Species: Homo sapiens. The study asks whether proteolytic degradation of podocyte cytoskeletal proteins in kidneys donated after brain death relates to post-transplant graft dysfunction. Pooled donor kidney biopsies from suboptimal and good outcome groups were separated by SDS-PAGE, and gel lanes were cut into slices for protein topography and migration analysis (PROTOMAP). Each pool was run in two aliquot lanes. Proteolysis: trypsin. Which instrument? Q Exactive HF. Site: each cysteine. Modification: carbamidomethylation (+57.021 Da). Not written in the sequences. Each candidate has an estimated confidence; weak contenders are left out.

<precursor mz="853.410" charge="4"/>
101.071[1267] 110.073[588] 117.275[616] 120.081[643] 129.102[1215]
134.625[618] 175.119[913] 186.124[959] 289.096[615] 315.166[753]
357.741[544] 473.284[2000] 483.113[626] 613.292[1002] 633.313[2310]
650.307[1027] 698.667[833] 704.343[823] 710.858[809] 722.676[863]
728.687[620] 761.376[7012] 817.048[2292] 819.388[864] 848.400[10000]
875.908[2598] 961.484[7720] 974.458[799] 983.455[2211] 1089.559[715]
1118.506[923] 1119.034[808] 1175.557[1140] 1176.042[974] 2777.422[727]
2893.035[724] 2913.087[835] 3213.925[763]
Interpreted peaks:
175.119 y1 +R
473.284 y4 +GLQ
633.313 y5 +C
704.343 y6 +A
848.400 y8 +SG
961.484 y9 +L
186.124 b2 +GK
315.166 b3 +E
761.376 b6 +LM(+15.99)W
710.858 b11(2+)
875.908 b14(2+) +SEN
613.292 b15(3+) +S
983.455 b16(2+) +Q
722.676 b18(3+) +Q(+0.98)A
1119.034 b19(2+) +A
1176.042 b20(2+) +N
974.458 b16-18(2+)
289.096 internal GAC
101.071 immonium Q
120.081 immonium F
Leading candidate: GKELM(+15.99)WNFRELSENSQQ(+0.98)AANVLSGACGLQR
Posterior probability: 0.20
Alternatives: GKELM(+15.99)WNFRELSENSQQAAN(+0.98)VLSGACGLQR, 0.15; other, 0.65
These differ only in where the modification sits.
Precursor neutral mass: 3409.611 Da